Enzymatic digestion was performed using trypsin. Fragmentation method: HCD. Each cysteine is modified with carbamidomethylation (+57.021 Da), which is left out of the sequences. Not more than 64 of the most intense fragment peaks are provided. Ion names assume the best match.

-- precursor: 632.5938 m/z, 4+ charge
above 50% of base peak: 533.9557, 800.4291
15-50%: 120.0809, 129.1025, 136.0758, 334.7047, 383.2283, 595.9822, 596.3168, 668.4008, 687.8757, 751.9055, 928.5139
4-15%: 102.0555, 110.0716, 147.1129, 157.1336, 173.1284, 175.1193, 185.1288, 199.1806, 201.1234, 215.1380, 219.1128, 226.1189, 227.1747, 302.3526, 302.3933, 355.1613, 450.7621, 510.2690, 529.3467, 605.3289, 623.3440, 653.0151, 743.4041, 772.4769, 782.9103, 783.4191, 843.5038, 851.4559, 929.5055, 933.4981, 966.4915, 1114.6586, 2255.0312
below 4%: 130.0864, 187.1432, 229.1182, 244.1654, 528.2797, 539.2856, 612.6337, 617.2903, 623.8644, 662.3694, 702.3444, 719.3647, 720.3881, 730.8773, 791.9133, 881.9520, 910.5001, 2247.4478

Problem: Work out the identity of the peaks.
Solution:
mz,ion
175.1193,y1
529.3467,y4
772.4769,y6
843.5038,y7
1114.6586,y10
623.3440,y11²⁺
687.8757,y12²⁺
751.9055,y13²⁺
800.4291,y14²⁺
533.9557,y14³⁺
881.9520,y15²⁺
653.0151,y17³⁺
227.1747,b2
668.4008,b6
334.7047,b6²⁺
383.2283,b7²⁺
928.5139,b8
791.9133,y14-NH3²⁺
910.5001,b8-H2O
933.4981,b17-H2O²⁺
199.1806,a2
157.1336,AL-CO internal
185.1288,AL internal
201.1234,DL-CO internal
226.1189,PQ internal
229.1182,DL internal
355.1613,PQE internal
102.0555,immonium E
136.0758,immonium Y

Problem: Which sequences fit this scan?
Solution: ILKSEPPYPQEMSALAKDLIQR, probability 99%

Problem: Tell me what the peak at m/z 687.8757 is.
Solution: m/z 687.8757 is assigned as y12²⁺, that is, the last 12 residues (EMSALAKDLIQR), charge 2+.

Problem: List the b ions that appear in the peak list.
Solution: b2, b6, b7 and b8.